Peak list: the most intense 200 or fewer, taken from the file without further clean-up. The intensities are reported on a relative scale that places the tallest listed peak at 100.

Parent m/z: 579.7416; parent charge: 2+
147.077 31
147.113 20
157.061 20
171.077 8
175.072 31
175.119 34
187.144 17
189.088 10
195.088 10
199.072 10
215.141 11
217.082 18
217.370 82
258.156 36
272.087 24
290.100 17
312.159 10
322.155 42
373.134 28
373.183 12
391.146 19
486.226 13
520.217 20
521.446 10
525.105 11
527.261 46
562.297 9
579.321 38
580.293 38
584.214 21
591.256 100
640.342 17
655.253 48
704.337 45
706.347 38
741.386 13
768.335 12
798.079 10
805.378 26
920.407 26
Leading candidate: SSDTLAM(+15.99)DM(+15.99)R, probability 99%
Modified residues: oxidation on M7 and oxidation on M9
Monoisotopic mass: 1157.4693 Da
Precursor mass error: -0.5 ppm
Protein: Protein PRRC2B (PRRC2B, Q5JSZ5)
Position in protein: 764-773
Protein's organism: Homo sapiens
Measured neutral mass: 1157.469 Da
Fragment matches: 591.256 y5-CH4SO | 655.253 y5 | 704.337 y6-CH4SO | 322.155 y2 | 258.156 y2-CH4SO | 175.119 y1 | 147.077 a2 | 175.072 b2 | 373.134 b4-H2O | 272.087 b3-H2O | 584.214 y4 | 157.061 b2-H2O | 520.217 y4-CH4SO | 391.146 b4 | 290.100 b3 | 486.226 b5-H2O | 768.335 y6 | 373.183 y3-CH4SO

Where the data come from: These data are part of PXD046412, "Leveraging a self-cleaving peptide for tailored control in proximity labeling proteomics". In terms of species, the sample is from Homo sapiens. Recorded for this sample: material: cells; extract: streptavidin pull-down of biotinylated proteins. The digesting enzyme was trypsin. Acquired on Q Exactive HF. Fragment m/z values are singly charged equivalents where a charge could be assigned, and as recorded otherwise.